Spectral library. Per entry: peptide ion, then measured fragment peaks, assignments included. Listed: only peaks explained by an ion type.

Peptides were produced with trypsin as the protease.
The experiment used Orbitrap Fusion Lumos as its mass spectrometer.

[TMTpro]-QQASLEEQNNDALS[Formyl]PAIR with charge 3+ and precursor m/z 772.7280
175.119 23 y1
241.082 9 EE-H2O internal
243.134 10 LE internal
259.093 10 EE internal
271.175 8 y2-NH3
405.280 11 a1
433.273 63 b1
439.265 11 y4-NH3
456.292 46 y4
553.308 18 y5-H2O
561.332 59 b2
571.319 69 y5
604.372 9 a3
632.369 60 b3
684.405 51 y6
701.391 59 b4-H2O
719.401 100 b4
755.439 65 y7
804.490 13 a5
814.473 15 b5-H2O
832.486 44 b5
870.466 38 y8
961.528 47 b6
967.487 8 y9-NH3
984.508 31 y9
1081.530 13 y10-NH3
1090.570 33 b7
1098.552 38 y10
1209.590 13 y11-NH3
1218.629 8 b8
1226.615 9 y11
1338.633 11 y12-NH3
1355.644 8 y12
Match probability: 0.90